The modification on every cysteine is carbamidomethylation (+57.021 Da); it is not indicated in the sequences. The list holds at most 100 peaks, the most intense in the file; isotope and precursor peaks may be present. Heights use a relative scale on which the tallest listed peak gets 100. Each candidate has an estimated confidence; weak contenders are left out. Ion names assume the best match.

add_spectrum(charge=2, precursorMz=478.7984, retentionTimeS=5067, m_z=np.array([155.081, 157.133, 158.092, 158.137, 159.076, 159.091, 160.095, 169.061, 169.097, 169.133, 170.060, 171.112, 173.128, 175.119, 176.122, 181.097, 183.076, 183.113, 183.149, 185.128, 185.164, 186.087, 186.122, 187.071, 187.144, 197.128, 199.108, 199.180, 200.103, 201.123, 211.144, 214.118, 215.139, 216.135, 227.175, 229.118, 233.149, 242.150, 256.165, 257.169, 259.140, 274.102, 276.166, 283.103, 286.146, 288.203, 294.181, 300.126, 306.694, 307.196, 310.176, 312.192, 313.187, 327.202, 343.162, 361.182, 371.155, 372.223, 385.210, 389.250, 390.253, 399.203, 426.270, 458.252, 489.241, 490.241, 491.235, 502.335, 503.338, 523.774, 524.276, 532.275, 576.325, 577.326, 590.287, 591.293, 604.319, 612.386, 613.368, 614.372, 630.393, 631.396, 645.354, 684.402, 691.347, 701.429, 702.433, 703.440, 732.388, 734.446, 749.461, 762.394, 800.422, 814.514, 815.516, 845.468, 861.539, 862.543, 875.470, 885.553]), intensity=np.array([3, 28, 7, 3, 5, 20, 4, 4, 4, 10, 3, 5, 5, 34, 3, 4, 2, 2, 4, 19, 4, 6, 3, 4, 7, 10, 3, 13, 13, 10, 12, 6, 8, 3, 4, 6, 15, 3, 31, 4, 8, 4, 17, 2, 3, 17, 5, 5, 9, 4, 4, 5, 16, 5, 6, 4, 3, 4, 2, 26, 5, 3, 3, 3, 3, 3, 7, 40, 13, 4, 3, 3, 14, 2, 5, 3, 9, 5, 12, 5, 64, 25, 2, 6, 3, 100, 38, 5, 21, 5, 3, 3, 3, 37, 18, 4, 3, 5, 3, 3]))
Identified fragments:
m/z 175.12: y1 +R
m/z 276.17: y2 +T
m/z 389.25: y3 +L
m/z 502.34: y4 +L
m/z 630.39: y5 +Q
m/z 701.43: y6 +A
m/z 814.51: y7 +L
m/z 885.55: y8 +A
m/z 256.17: b3 +AAL
m/z 327.20: b4 +A
m/z 158.09: y1-NH3
m/z 259.14: y2-NH3
m/z 372.22: y3-NH3
m/z 612.39: y5-H2O
m/z 613.37: y5-NH3
m/z 306.69: y5-H2O^2
m/z 684.40: y6-NH3
m/z 157.13: internal-AL-CO
m/z 185.13: internal-AL
m/z 187.14: internal-LT-CO
m/z 197.13: internal-LT-H2O
m/z 200.10: internal-AQ
m/z 215.14: internal-LT
m/z 242.15: internal-QL
m/z 313.19: internal-LAQ
m/z 426.27: internal-LAQL
m/z 158.14: internal-AL-CO isotope
m/z 176.12: y1 isotope
m/z 257.17: b3 isotope
m/z 307.20: y5-H2O^2 isotope
m/z 390.25: y3 isotope
m/z 503.34: y4 isotope
m/z 614.37: y5-NH3 isotope
m/z 631.40: y5 isotope
m/z 702.43: y6 isotope
m/z 703.44: y6 2nd isotope
m/z 815.52: y7 isotope
Likeliest peptide: AALAQLLTR
Est. probability: 99%
Modified residues: none | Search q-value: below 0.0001 | Organism: Ruegeria pomeroyi | Precursor neutral mass: 955.582 Da
Looks chimeric with: IISIEDIR (2+), giving b2 227.18, y2 288.20, y4 532.28, y5 645.35, y6 732.39, y7 845.47

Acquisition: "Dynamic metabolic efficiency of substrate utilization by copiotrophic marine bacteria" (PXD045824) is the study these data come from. The study covers Alteromonas macleodii and Ruegeria pomeroyi DSS-3. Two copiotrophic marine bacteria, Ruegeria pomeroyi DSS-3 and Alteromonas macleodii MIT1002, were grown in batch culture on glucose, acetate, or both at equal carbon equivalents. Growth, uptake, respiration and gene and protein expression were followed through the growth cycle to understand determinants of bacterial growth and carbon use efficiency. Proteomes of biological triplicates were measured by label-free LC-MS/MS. Sample details: strain: DSS-3; material: cells; medium: glucose + acetate. Digestion protease: trypsin. The instrument was Orbitrap Fusion.